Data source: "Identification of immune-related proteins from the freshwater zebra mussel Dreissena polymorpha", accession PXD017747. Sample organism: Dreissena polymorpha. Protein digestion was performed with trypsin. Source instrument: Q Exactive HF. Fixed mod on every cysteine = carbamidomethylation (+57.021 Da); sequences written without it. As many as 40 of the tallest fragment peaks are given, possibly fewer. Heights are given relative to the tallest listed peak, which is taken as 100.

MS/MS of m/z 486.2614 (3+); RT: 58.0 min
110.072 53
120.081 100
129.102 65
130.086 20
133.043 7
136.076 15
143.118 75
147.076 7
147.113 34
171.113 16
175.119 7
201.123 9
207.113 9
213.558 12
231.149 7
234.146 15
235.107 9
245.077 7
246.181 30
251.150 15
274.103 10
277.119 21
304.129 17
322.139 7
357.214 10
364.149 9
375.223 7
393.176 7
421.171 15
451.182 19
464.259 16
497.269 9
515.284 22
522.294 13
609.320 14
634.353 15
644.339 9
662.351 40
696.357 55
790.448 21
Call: KLTGDFVSSFEVK
Estimated confidence: 99%
Competing matches: none
Modifications: none; Elemental formula: C67H105N15O21; Monoisotopic mass: 1455.7609 Da; Precursor mass error: +1.0 ppm; Backbone bonds with an ion: 8 of 12; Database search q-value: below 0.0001; Precursor neutral mass: 1455.762 Da
Peak labels:
110.072 53 unknown
120.081 100 immonium F
129.102 65 y1-H2O
130.086 20 y1-NH3
133.043 7 unknown
136.076 15 unknown
143.118 75 unknown
147.076 7 unknown
147.113 34 y1
171.113 16 unknown
175.119 7 unknown
201.123 9 unknown
207.113 9 internal SF-CO
213.558 12 unknown
231.149 7 unknown
234.146 15 unknown
235.107 9 internal SF
245.077 7 unknown
246.181 30 y2
251.150 15 unknown
274.103 10 internal TGD
277.119 21 internal FE
304.129 17 internal SSF-H2O
322.139 7 internal SSF
357.214 10 y3-H2O
364.149 9 internal SFE
375.223 7 y3
393.176 7 unknown
421.171 15 internal TGDF
451.182 19 internal SSFE
464.259 16 unknown
497.269 9 b5-H2O
515.284 22 b5
522.294 13 y4
609.320 14 y5
634.353 15 a6
644.339 9 b6-H2O
662.351 40 b6
696.357 55 y6
790.448 21 unknown